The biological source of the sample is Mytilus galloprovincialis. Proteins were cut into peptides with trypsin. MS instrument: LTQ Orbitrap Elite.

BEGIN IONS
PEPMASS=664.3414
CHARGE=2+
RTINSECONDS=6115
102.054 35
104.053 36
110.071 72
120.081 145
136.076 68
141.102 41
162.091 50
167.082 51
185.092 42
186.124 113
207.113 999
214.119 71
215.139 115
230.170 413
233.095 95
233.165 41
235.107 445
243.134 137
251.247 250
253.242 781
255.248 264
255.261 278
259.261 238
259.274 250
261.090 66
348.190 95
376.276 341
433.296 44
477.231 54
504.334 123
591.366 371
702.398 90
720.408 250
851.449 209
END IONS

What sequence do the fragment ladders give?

The precursor at m/z 664.3414 with charge 2+ has a neutral mass of 1326.668 Da.

In the y series, reading runs from the C-terminus and begins at water plus a proton (19.018):
y1 376.276: +357.258 = K(+229.16)
y2 504.334: +128.058 = Q
y3 591.366: +87.032 = S
y4 720.408: +129.042 = E
y5 851.449: +131.041 = M
MH+ - last y ion: 476.23 = residues left unassigned

Here is the b series, read from the N-terminus and starting from a proton (1.007):
b2 235.107: +234.100 = a gap (could be A + Y, or F + S, or H + P, in either order)
b3 348.190: +113.083 = L/I
b4 477.231: +129.041 = E

Combined: <gap 234.100>LEMESQK(tmt). These steps give only the mass of each gap. I and L are not distinguished.

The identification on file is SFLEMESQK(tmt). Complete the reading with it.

234.100 Da is SF, whose residues add up to 234.100.
Calculated mass 1326.669 Da; observed 1326.668 Da.

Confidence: high, 99%
Marked peaks:
  102.054 imm. E
  104.053 imm. M
  120.081 imm. F
  207.113 a2
  215.139 int. LE-CO
  230.170 cleaved tag
  233.095 int. EM-CO
  235.107 b2
  243.134 int. LE
  261.090 int. EM
  348.190 b3
  376.276 y1
  477.231 b4
  504.334 y2
  591.366 y3
  702.398 y4-H2O
  720.408 y4
  851.449 y5